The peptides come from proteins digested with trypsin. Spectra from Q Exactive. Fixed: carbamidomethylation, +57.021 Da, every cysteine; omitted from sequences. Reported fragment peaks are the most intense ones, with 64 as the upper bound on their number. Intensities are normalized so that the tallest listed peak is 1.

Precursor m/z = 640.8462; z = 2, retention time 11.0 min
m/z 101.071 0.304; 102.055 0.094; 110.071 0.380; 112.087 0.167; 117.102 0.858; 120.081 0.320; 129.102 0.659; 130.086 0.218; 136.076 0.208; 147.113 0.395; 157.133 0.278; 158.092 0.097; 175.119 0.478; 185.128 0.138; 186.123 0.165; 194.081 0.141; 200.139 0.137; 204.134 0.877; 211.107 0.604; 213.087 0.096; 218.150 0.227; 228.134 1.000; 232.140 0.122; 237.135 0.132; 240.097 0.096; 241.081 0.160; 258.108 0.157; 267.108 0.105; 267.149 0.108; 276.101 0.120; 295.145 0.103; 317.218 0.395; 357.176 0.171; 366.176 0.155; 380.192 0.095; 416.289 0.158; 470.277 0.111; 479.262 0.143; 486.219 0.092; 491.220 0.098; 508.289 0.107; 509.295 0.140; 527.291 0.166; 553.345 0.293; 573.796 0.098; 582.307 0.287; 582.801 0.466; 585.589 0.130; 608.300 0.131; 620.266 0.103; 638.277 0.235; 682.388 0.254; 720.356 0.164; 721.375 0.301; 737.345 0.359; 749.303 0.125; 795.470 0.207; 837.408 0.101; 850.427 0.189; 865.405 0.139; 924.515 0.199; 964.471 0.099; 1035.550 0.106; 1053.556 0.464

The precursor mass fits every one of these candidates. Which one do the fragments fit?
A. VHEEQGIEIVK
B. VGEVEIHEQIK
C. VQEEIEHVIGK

Chosen: C (VQEEIEHVIGK).

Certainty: 0.99
Interpreted peaks:
101.071  imm(Q)
102.055  imm(E)
110.071  imm(H)
129.102  y1-H2O
130.086  y1-NH3
147.113  y1
186.123  y2-H2O
200.139  a2
204.134  y2
211.107  b2-NH3
228.134  b2
237.135  internal HV
240.097  internal QE-H2O
258.108  internal QE
267.108  internal EH
317.218  y3
357.176  b3
366.176  internal EHV
380.192  internal IEH
416.289  y4
479.262  internal IEHV
486.219  b4
553.345  y5
582.307  y10-H2O++
582.801  y10-NH3++
682.388  y6
795.470  y7
837.408  a7
865.405  b7
924.515  y8
964.471  b8
1035.550  y9-H2O
1053.556  y9